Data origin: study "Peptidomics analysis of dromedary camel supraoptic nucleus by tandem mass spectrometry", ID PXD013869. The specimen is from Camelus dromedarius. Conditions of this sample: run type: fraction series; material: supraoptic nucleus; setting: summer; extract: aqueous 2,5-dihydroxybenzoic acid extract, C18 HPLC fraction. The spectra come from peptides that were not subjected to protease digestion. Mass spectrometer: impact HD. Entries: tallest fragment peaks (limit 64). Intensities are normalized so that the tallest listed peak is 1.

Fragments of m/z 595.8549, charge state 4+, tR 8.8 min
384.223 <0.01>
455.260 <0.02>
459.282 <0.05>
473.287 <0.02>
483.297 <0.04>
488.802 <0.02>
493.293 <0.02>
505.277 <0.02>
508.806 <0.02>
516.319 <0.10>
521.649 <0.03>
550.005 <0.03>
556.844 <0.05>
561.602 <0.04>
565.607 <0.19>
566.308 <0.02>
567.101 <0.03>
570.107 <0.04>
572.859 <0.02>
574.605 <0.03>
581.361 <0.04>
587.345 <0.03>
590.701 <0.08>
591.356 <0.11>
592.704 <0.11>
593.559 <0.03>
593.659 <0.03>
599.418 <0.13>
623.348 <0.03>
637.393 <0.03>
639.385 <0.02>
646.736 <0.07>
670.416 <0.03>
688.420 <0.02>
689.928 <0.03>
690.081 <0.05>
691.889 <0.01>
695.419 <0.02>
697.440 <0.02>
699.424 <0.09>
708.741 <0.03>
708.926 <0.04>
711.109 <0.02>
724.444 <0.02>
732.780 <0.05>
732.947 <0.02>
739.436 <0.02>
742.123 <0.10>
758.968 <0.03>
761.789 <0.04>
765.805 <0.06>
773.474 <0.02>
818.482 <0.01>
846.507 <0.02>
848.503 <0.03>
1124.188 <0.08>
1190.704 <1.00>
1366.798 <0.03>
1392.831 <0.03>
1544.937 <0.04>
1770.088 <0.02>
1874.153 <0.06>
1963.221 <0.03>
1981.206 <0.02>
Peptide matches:
1. PSKSAPAPKKGSKKAVTKAQKKD (0.99)
Chemical formula: C104H186N32O31 | Theoretical neutral mass: 2379.3962 Da | Protein match: Histone H2B (Cadr_000005099, A0A5N4EC75) | Taxon: Camelus dromedarius | Precursor neutral mass: 2379.390 Da
Ions assigned: 384.223 (int KSAP), 459.282 (y8^2+), 521.649 (b16^3+), 581.361 (y16^3+), 591.356 (prec-H2O^4+), 637.393 (y18^3+), 688.420 (b14-NH3^2+), 690.081 (y20^3+), 699.424 (y6-H2O), 732.780 (y21^3+), 758.968 (y14^2+), 761.789 (y22^3+), 773.474 (b16-NH3^2+), 818.482 (y7), 1124.188 (b22^2+), 1190.704 (prec^2+), 1392.831 (b14), 1544.937 (b16-H2O), 1981.206 (y19)